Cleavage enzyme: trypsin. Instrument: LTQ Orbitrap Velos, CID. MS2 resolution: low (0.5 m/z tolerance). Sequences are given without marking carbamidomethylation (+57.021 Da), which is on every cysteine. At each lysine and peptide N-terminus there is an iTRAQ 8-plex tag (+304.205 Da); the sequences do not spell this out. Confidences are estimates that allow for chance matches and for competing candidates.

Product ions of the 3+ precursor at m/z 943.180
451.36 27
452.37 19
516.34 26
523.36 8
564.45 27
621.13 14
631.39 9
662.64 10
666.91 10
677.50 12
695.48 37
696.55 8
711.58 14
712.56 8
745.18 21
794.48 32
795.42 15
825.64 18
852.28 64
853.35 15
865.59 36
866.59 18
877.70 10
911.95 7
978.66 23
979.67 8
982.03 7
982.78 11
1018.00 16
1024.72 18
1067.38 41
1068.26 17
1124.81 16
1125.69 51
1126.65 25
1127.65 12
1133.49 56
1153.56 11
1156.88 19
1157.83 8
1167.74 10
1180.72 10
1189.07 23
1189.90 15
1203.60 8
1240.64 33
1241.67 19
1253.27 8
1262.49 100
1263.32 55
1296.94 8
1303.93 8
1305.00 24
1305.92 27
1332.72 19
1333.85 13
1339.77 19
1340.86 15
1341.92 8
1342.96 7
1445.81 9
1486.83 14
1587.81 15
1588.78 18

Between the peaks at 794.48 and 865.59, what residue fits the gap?
Observed difference: 71.11. Matching residue: alanine (A). Residue mass: 71.04.

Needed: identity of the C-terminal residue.
The residue is arginine (R).

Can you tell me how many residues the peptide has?
A total of 19 residues.

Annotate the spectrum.
| m/z | ion |
|---|---|
| 516.34 | y4+ |
| 631.39 | y5+ |
| 794.48 | y6+ |
| 865.59 | y7+ |
| 978.66 | y8+ |
| 1125.69 | y9+ |
| 1240.64 | y10+ |
| 1339.77 | y11+ |
| 1486.83 | y12+ |
| 1587.81 | y13+ |
| 1067.38 | y15++ |
| 1124.81 | y16++ |
| 1153.56 | y17++ |
| 1189.07 | y18++ |
| 523.36 | b2+ |
| 695.48 | b4+ |
| 564.45 | b5++ |
| 1341.92 | b7+ |
| 745.18 | b8++ |
| 852.28 | b10++ |
| 982.03 | b12++ |
| 1018.00 | b13++ |
| 1156.88 | b15++ |
| 1262.49 | b17++ |
| 677.50 | b4-H2O+ |
| 621.13 | y10++ or b6++ |
| 696.55 | b4+ isotope |
| 795.42 | y6+ isotope |
| 866.59 | y7+ isotope |
| 979.67 | y8+ isotope |
| 1126.65 | y9+ isotope |
| 1241.67 | y10+ isotope |
| 1340.86 | y11+ isotope |
| 1342.96 | b7+ isotope |
| 1588.78 | y13+ isotope |

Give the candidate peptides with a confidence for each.
FAGDKITFVDFIAYDVLER [probable, 90%]

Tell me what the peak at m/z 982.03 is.
At m/z 982.03 the ion is b12++, which denotes the first 12 residues (FAGDKITFVDFI), charge 2+.

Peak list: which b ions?
b2, b4, b5, b7, b8, b10, b12, b13, b15 and b17.

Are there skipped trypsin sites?
The number of missed sites is 1: after K5.

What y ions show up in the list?
y4, y5, y6, y7, y8, y9, y10, y11, y12, y13, y15, y16, y17 and y18.